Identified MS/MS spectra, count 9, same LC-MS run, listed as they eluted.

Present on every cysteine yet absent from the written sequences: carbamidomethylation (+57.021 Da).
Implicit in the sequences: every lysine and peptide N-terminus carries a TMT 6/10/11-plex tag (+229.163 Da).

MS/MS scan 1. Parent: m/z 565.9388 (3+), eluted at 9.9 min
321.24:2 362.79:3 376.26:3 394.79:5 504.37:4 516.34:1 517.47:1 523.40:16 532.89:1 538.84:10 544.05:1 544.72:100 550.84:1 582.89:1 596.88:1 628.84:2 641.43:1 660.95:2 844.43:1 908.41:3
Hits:
1. QCM(ox)QDM(ox)HQK: 90%
Peak identities: 376.26 -> y1 | 394.79 -> y4^2 | 504.37 -> y2 | 908.41 -> b5

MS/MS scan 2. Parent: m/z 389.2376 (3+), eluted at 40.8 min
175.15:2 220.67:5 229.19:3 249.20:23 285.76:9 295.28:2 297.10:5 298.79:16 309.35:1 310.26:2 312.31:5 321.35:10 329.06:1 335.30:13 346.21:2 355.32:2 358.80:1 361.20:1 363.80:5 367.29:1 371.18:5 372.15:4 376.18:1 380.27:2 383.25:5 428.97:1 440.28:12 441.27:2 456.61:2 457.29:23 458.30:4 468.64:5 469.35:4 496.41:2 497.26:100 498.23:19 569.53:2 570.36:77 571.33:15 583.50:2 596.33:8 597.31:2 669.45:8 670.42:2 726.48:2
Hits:
1. VQLVGGAHR: 99%
Peak identities: 175.15 -> y1 | 220.67 -> y4^2 | 249.20 -> y5^2 | 285.76 -> b3^2 | 298.79 -> y6^2 | 312.31 -> y2 | 335.30 -> b4^2 | 363.80 -> b5^2 | 440.28 -> y4 | 441.27 -> y4 13C | 457.29 -> b2 | 458.30 -> b2 13C | 496.41 -> b8^2 | 497.26 -> y5 | 498.23 -> y5 13C | 570.36 -> b3 | 571.33 -> b3 13C | 596.33 -> y6 | 597.31 -> y6 13C | 669.45 -> b4 | 670.42 -> b4 13C | 726.48 -> b5

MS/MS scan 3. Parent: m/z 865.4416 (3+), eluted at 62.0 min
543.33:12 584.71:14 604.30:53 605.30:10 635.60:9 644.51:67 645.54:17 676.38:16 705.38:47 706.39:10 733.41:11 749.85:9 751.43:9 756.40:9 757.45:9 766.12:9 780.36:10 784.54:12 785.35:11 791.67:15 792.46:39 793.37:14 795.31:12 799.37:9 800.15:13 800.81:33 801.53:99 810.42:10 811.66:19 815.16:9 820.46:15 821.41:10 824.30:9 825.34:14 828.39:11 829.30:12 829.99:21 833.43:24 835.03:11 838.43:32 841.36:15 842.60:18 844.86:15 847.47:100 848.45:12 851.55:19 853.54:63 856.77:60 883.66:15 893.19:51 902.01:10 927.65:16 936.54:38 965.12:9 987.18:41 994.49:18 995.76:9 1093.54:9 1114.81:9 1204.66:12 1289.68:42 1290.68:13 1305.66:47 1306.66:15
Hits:
1. GTSSNPQTTTTPVVTTSTPSASSR: 90%
Peak identities: 604.30 -> y6 | 605.30 -> y6 13C | 676.38 -> b5 | 705.38 -> y7 | 706.39 -> y7 13C | 751.43 -> b13^2 | 756.40 -> b6-NH3 | 792.46 -> y8 | 793.37 -> y8 13C | 800.81 -> b14^2 | 842.60 -> b15-H2O^2 | 847.47 -> y17^2 | 851.55 -> b15^2 | 893.19 -> b16-H2O^2 | 902.01 -> b16^2 | 936.54 -> b17-H2O^2 | 987.18 -> b18-H2O^2 | 994.49 -> y10 | 1093.54 -> y11 | 1204.66 -> b10 | 1289.68 -> y13 | 1290.68 -> y13 13C | 1305.66 -> b11 | 1306.66 -> b11 13C

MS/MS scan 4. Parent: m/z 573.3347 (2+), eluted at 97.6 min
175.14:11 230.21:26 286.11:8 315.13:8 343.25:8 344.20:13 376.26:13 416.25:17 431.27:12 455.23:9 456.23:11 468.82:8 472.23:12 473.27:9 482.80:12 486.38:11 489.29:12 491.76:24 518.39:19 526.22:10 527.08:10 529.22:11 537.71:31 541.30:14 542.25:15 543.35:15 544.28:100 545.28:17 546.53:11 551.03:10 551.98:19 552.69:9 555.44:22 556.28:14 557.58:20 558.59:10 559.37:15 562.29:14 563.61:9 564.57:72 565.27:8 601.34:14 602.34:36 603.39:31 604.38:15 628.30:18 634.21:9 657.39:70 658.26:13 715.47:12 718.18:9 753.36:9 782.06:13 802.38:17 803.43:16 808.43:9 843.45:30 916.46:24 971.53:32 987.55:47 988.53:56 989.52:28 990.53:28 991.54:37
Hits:
1. NSILWQR: 99%
Peak identities: 175.14 -> y1 | 286.11 -> y2-NH3 | 344.20 -> b1 | 431.27 -> b2 | 472.23 -> y3-NH3 | 489.29 -> y3 | 526.22 -> b3-H2O | 544.28 -> b3 | 545.28 -> b3 13C | 564.57 -> prec-H2O^2 | 565.27 -> prec-NH3^2 | 602.34 -> y4 | 657.39 -> b4 | 658.26 -> b4 13C | 715.47 -> y5 | 802.38 -> y6 | 843.45 -> b5 | 971.53 -> b6

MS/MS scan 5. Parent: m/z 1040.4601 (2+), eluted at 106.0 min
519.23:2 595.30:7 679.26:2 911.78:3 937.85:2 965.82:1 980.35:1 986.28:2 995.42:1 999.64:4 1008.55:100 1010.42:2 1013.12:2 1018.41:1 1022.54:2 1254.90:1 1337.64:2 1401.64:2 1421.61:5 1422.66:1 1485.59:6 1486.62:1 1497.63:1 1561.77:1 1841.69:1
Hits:
1. CECPM(ox)GYNLDYTGVR: 90%
Peak identities: 519.23 -> b2 | 595.30 -> y5 | 679.26 -> b3 | 980.35 -> b6 | 1401.64 -> y12 | 1485.59 -> b10 | 1486.62 -> b10 13C

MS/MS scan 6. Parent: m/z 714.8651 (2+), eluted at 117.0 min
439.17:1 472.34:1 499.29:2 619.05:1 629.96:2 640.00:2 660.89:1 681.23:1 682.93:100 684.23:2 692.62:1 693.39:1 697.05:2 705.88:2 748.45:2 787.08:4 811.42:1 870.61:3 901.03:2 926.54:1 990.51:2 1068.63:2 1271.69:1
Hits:
1. LEM(ox)EIETYR: 90%
Peak identities: 439.17 -> y3 | 705.88 -> prec-H2O^2 | 748.45 -> b4 | 990.51 -> b6 | 1068.63 -> y8-H2O

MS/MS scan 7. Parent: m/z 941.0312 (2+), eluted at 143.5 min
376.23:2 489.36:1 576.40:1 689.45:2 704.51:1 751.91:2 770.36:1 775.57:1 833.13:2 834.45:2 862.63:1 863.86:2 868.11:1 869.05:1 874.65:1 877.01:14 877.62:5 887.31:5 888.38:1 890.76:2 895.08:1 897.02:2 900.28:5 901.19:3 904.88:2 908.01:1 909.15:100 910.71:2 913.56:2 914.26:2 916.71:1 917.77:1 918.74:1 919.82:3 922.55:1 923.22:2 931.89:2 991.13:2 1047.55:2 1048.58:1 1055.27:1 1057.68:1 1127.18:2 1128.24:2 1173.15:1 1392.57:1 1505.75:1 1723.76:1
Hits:
1. LVM(ox)M(ox)EQIAQSLK: 90%
Peak identities: none made

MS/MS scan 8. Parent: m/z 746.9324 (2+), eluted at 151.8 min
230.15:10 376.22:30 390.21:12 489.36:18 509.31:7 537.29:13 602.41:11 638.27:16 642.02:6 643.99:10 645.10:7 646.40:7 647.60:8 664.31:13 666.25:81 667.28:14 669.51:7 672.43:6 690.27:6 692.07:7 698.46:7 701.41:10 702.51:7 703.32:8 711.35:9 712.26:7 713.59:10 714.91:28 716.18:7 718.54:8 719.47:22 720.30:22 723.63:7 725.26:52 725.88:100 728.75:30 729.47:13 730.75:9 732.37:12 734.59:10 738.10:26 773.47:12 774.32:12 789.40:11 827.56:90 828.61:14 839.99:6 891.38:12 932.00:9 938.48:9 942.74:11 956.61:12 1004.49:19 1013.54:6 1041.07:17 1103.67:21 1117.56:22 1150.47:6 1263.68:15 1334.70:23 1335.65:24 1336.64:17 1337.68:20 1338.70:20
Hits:
1. CFEPQLLK: 99%
Peak identities: 376.22 -> y1 | 390.21 -> b1 | 489.36 -> y2 | 509.31 -> a2 | 537.29 -> b2 | 602.41 -> y3 | 638.27 -> a3 | 666.25 -> b3 | 667.28 -> b3 13C | 738.10 -> prec-H2O^2 | 827.56 -> y5 | 828.61 -> y5 13C | 891.38 -> b5 | 956.61 -> y6 | 1004.49 -> b6 | 1103.67 -> y7 | 1117.56 -> b7

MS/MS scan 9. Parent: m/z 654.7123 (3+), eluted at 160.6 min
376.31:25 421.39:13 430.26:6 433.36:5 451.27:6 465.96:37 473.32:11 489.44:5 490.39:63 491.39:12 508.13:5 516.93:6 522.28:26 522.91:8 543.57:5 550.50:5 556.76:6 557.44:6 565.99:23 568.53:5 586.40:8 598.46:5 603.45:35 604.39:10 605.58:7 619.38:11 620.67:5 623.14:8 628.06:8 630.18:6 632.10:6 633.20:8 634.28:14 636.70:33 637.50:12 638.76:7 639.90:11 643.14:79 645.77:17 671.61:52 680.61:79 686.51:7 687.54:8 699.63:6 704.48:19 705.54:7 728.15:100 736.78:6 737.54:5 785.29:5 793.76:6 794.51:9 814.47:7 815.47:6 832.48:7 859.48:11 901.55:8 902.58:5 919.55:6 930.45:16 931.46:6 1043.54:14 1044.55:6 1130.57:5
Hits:
1. DNLTSVALSQTLNK: 99%
Peak identities: 376.31 -> y1 | 465.96 -> b7^2 | 473.32 -> y2-NH3 | 490.39 -> y2 | 491.39 -> y2 13C | 516.93 -> y7^2 | 522.28 -> b8^2 | 565.99 -> b9^2 | 586.40 -> y3-NH3 | 603.45 -> y3 | 604.39 -> y3 13C | 645.77 -> y10^2 | 671.61 -> b11-H2O^2 | 680.61 -> b11^2 | 686.51 -> y4-H2O | 704.48 -> y4 | 705.54 -> y4 13C | 728.15 -> b12-H2O^2 | 832.48 -> y5 | 859.48 -> b6 | 901.55 -> y6-H2O | 919.55 -> y6 | 930.45 -> b7 | 931.46 -> b7 13C | 1043.54 -> b8 | 1044.55 -> b8 13C | 1130.57 -> b9

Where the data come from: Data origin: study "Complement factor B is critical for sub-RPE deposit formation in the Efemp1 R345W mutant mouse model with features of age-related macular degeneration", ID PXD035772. Sample: Mus musculus. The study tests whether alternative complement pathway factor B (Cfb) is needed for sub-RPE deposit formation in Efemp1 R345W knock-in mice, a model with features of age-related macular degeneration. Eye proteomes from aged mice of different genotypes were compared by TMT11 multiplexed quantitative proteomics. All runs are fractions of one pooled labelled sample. Enzyme used for proteolysis: trypsin. The spectra come from Orbitrap Fusion Lumos, and fragmentation was by CID. Expect fragment mass errors of up to 0.5 m/z.